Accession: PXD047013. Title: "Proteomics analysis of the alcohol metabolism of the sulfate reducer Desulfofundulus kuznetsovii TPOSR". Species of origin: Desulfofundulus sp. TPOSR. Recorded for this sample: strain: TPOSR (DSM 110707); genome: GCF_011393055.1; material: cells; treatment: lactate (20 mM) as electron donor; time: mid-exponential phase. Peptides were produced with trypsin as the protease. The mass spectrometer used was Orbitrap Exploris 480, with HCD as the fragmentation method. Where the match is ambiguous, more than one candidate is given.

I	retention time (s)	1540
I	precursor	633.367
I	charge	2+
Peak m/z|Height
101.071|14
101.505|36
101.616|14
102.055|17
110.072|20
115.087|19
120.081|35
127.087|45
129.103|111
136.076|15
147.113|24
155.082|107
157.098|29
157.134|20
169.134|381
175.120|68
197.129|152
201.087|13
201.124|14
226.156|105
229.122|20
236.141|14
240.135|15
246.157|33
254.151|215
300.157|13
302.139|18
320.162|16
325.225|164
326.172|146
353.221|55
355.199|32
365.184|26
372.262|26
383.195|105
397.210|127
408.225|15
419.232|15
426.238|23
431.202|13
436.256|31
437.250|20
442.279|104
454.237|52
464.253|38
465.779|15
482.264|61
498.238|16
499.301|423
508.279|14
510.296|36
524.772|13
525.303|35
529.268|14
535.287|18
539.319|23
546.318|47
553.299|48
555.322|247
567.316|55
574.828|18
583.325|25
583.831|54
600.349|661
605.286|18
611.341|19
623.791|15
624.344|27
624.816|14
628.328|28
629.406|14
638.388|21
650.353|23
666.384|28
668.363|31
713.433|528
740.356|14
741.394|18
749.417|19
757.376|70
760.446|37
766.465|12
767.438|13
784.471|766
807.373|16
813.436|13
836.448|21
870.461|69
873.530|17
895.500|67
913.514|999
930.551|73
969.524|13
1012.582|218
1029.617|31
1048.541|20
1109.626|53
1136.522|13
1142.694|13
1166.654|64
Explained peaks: 913.514 is y9; 784.471 is y8; 600.349 is y6; 713.433 is y7; 499.301 is y5; 169.134 is internal PV-CO; 555.322 is y11 2+; 1012.582 is y10; 254.151 is b3; 325.225 is a4; 197.129 is internal PV; 326.172 is internal PVE; 397.210 is internal PVEA; 129.103 is a2; 155.082 is internal GP; 226.156 is a3; 383.195 is internal GPVE; 442.279 is y4; 175.120 is y1; 895.500 is y9-H2O; 1166.654 is y12; 482.264 is b5; 353.221 is b4; 583.831 is y12 2+; 1109.626 is y11; 553.299 is b6; 546.318 is y11-H2O 2+; 127.087 is internal GP-CO; 464.253 is b5-H2O; 510.296 is internal PVEAL; 525.303 is a6; 246.157 is y2; 355.199 is internal TGPV; 157.098 is b2; 666.384 is b7; 583.325 is y6-NH3; 638.388 is a7; 611.341 is internal PVEALT; 749.417 is b8-H2O; 535.287 is b6-H2O; 574.828 is y12-H2O 2+; 102.055 is imm. E; 236.141 is b3-H2O; 767.438 is b8; 300.157 is internal VEA; 201.087 is internal EA; 766.465 is y8-H2O
Proposed peptide: VGPVEALTGPVAR
Estimated confidence: very strong
Modified residues: none
Monoisotopic mass: 1264.7139 Da
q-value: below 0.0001
Neutral mass: 1264.719 Da